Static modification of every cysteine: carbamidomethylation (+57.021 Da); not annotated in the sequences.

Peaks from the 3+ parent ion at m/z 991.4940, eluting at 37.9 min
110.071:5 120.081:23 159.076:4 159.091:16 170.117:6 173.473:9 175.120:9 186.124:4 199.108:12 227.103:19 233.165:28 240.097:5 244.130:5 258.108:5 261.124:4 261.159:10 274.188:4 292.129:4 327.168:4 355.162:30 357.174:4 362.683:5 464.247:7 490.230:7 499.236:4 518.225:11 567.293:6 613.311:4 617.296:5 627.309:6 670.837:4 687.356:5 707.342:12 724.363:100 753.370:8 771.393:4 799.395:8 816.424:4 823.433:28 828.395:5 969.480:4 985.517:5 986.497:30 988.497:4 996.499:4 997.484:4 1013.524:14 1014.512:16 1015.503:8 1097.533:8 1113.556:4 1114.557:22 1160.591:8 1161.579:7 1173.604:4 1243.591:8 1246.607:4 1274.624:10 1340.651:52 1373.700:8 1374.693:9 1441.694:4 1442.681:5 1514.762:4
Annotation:
175.120: y1 +R
464.247: y4 +STT
627.309: y5 +Y
724.363: y6 +P
362.683: y6^2+
823.433: y7 +V
986.497: y8 +Y
1114.557: y9 +Q
1243.591: y10 +E
1340.651: y11 +P
670.837: y11^2+
1441.694: y12 +T
261.159: b2 +FI
799.395: b6
1013.524: b7 +K[hydroxyisobutyryl]
1160.591: b8 +F
1274.624: b9 +N
1373.700: b10 +V
687.356: b10^2+
707.342: y6-NH3
969.480: y8-NH3
1097.533: y9-NH3
996.499: b7-NH3
1514.762: b12-NH3
1246.607: b20-NH3^2+
233.165: a2
771.393: a6
159.076: internal SA
199.108: internal TP
227.103: internal PE
240.097: internal EQ-H2O
258.108: internal EQ
261.124: internal PY
292.129: internal QY
355.162: internal PEQ
518.225: internal PEQY
567.293: internal TNHK[hydroxyisobutyryl]
613.311: internal NHK[hydroxyisobutyryl]F
617.296: internal PEQYV
110.071: imm(H)
120.081: imm(F)
159.091: imm(W)
1374.693: b10 13C
Suggested sequence: FIWTNHK[hydroxyisobutyryl]FNVSATPEQYVPYSTTR (strong, 90%)
Formula: C138H198N34O40
Calculated mass: 2971.4505 Da
Explained intensity: 83%
Backbone bonds with an ion: 16 of 23
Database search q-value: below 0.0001
From protein: NADH dehydrogenase [ubiquinone] 1 alpha subcomplex subunit 12 (Ndufa12, Q7TMF3)
Protein positions: 108-131
Residues whose order the peaks leave open: F1-I2, W3-H6, S11-A12, S21-T23

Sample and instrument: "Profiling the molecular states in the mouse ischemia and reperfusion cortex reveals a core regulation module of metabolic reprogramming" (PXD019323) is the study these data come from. In terms of species, the sample is from Mus musculus. enzyme=trypsin. Fragmentation: HCD; instrument: Q Exactive Plus.